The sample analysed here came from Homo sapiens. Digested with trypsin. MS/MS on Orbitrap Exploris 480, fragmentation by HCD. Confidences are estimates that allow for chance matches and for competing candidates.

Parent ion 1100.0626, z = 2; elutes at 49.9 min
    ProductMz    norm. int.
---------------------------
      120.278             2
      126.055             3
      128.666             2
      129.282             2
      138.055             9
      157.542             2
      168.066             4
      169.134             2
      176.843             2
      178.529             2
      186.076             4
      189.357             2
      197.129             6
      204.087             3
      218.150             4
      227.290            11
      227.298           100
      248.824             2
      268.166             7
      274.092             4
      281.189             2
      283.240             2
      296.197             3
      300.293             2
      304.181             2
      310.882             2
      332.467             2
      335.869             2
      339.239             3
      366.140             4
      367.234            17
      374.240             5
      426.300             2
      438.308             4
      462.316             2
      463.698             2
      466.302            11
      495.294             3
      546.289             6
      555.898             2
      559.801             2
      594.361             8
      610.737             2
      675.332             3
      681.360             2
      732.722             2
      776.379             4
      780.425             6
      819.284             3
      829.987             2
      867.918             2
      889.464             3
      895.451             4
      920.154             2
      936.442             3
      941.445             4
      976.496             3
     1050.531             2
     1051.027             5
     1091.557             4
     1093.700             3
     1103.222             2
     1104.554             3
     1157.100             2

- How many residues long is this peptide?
  The peptide has 22 residues.

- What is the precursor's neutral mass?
  2198.111 Da, i.e. (m/z − 1.00728) × 2.

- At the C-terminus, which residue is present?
  Lysine [K].

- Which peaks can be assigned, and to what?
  {"218.150": "y_2 +AK", "374.240": "y_4 +GV", "546.289": "y_6 +GD", "675.332": "y_7 +Q(deam)", "776.379": "y_8 +T", "889.464": "y_9 +L", "976.496": "y_10 +S", "1104.554": "y_11 +Q", "1050.531": "y_21 2+", "197.129": "b_2 +VP", "296.197": "b_3 +V", "367.234": "b_4 +A", "466.302": "b_5 +V", "594.361": "b_6 +Q", "780.425": "b_8 +GE", "895.451": "b_9 +D", "169.134": "a_2", "339.239": "a_4", "438.308": "a_5", "1091.557": "precursor-NH3 2+", "268.166": "PVA internal", "495.294": "PVAVQ internal", "1051.027": "y_21 2+ 13C"}

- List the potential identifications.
  VPVAVQGEDTVQSLTQ(deam)GDGVAK
Assignment confidence: 0.99

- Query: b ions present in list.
  b2, b3, b4, b5, b6, b8 and b9.

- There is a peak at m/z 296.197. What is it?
  The peak at m/z 296.197 is the ion b_3, which here means the first 3 residues (VPV), charge 1+.